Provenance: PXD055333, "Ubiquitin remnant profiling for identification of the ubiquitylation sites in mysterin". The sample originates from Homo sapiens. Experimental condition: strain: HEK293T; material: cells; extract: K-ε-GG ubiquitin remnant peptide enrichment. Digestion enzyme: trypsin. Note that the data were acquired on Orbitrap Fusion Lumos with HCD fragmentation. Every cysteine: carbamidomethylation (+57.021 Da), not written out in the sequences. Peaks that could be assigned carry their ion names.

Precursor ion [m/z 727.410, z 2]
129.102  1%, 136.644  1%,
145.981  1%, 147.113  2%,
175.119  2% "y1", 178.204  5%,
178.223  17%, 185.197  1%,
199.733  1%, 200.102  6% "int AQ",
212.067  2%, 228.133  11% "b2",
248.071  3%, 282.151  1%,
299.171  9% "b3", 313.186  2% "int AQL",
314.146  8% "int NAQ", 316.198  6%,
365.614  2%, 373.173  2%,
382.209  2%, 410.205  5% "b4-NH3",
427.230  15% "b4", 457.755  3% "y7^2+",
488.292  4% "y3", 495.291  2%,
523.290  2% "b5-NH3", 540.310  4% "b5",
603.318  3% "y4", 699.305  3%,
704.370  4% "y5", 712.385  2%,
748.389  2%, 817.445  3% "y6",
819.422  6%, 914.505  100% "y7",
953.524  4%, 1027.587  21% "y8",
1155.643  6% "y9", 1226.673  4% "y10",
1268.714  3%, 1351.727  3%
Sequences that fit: {"INAQLPLTDK(gg)AR": "99%"}
Modified residues: a diglycine remnant of ubiquitin on K10 | Molecular formula: C62H108N20O20 | Share of listed intensity explained: 75% | Bond coverage: 9 of 11 | Protein: Dephospho-CoA kinase domain-containing protein (DCAKD, Q8WVC6) | Location: 159-170 | Residues the ladder does not order: I1-N2, K10-A11